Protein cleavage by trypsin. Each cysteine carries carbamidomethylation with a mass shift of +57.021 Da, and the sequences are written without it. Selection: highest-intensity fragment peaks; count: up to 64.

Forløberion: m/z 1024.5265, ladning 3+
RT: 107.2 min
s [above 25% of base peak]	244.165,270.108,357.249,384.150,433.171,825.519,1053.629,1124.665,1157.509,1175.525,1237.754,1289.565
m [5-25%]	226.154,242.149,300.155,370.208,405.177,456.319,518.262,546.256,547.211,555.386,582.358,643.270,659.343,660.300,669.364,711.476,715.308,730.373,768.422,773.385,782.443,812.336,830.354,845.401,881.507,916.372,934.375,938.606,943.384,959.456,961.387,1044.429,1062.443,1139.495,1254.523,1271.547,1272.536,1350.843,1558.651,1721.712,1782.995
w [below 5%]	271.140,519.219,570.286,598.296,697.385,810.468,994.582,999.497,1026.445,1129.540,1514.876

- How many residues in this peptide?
  Its length is 28 residues.

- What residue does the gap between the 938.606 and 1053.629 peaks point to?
  For a gap of 115.023, the match is aspartate (D), with residue mass 115.027.

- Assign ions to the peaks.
  y2: 244.165
y3: 357.249
y4: 456.319
y5: 555.386
y7: 711.476
y8: 825.519
y9: 938.606
y10: 1053.629
y11: 1124.665
y12: 1237.754
y13: 1350.843
y17: 1782.995
b2: 242.149
b7: 830.354
b8: 961.387
b9: 1062.443
b10: 1175.525
b11: 1289.565
y2-H2O: 226.154
b7-H2O: 812.336
b8-H2O: 943.384
b9-H2O: 1044.429
b10-H2O: 1157.509
b11-H2O: 1271.547
b11-NH3: 1272.536
int(PGD): 270.108
int(NGV): 271.140
int(IAD): 300.155
int(NGVV): 370.208
int(NPGD): 384.150
int(PGDY): 433.171
int(PGDYI): 546.256
int(PGDYII): 659.343

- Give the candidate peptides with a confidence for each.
  LQTDEQDMTINPGDYIIADINGVVVLPK
Conf.: firm, 99%

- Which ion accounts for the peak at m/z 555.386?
  Ion: y5. m/z: 555.386. Corresponds to the last 5 residues (VVLPK), charge 1+.

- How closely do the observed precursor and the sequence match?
  Expected m/z 1024.5250; deviation +1.4 ppm.